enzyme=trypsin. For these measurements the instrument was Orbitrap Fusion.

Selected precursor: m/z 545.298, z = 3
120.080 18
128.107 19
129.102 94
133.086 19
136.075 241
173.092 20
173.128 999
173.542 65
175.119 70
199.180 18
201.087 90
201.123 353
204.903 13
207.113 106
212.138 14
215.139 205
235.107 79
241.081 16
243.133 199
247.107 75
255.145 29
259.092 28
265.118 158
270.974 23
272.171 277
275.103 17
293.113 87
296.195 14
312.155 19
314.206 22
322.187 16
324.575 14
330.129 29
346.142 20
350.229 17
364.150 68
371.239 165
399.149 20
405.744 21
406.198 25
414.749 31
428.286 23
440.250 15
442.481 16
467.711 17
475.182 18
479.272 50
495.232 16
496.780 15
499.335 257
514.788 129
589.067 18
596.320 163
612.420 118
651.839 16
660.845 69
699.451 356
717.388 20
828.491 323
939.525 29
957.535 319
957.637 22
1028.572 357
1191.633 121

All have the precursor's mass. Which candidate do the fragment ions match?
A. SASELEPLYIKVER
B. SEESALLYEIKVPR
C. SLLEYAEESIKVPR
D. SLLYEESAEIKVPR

C = SLLEYAEESIKVPR. b and y ion matches: 1 for A, 5 for B, 19 for C and 11 for D.

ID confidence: 99%
Fragment matches:
173.128: a2
1028.572: y9
699.451: y6
201.123: b2
828.491: y7
957.535: y8
272.171: y2
499.335: y4
136.075: imm(Y)
215.139: internal LE-CO
243.133: internal LE
371.239: y3
596.320: y10(2+)
265.118: internal EY-CO
514.788: y9(2+)
1191.633: y10
612.420: y5
207.113: internal YA-CO
201.087: internal AE
293.113: internal EY
235.107: internal YA
175.119: y1
660.845: y11(2+)
364.150: internal EYA
479.272: y8(2+)
414.749: y7(2+)
939.525: y8-H2O
330.129: internal AEE
255.145: y2-NH3
259.092: internal EE
406.198: internal LEY
428.286: internal SIKV
314.206: b3
405.744: y7-H2O(2+)
173.092: internal AE-CO
717.388: y12(2+)
346.142: internal EYA-H2O
275.103: internal EY-H2O
350.229: y6(2+)
651.839: y11-H2O(2+)
241.081: internal EE-H2O
296.195: b3-H2O